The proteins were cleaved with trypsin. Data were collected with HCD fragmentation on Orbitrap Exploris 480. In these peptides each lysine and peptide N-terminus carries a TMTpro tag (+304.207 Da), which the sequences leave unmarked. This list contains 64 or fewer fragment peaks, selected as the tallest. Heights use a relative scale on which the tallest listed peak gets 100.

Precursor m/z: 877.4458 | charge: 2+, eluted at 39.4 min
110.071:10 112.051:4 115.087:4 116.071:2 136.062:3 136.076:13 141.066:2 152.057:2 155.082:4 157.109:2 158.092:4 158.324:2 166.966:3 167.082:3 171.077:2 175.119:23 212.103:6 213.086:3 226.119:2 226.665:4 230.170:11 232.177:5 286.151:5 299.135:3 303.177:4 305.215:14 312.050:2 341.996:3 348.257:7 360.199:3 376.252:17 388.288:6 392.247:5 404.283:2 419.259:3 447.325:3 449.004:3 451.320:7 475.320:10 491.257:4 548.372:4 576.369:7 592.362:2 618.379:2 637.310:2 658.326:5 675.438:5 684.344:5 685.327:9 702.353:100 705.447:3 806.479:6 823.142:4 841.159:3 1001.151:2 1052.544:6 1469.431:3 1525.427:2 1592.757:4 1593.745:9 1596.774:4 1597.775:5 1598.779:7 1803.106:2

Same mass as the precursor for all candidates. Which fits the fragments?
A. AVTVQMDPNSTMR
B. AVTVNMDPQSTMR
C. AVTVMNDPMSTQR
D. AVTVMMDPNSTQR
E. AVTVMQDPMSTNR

Option: D; peptide: AVTVMMDPNSTQR. The counts of b and y ions that match are 5 for A, 5 for B, 8 for C, 10 for D and 6 for E.

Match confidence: very strong, 99%
Assignments: 175.119 is y1 | 303.177 is y2 | 491.257 is y4 | 702.353 is y6 | 376.252 is b1 | 475.320 is b2 | 576.369 is b3 | 675.438 is b4 | 806.479 is b5 | 1052.544 is b7 | 157.109 is y1-18 | 158.092 is y1-17 | 286.151 is y2-17 | 684.344 is y6-18 | 685.327 is y6-17 | 348.257 is a1 | 447.325 is a2 | 548.372 is a3 | 212.103 is internal PN | 213.086 is internal DP | 299.135 is internal PNS | 305.215 is whole tag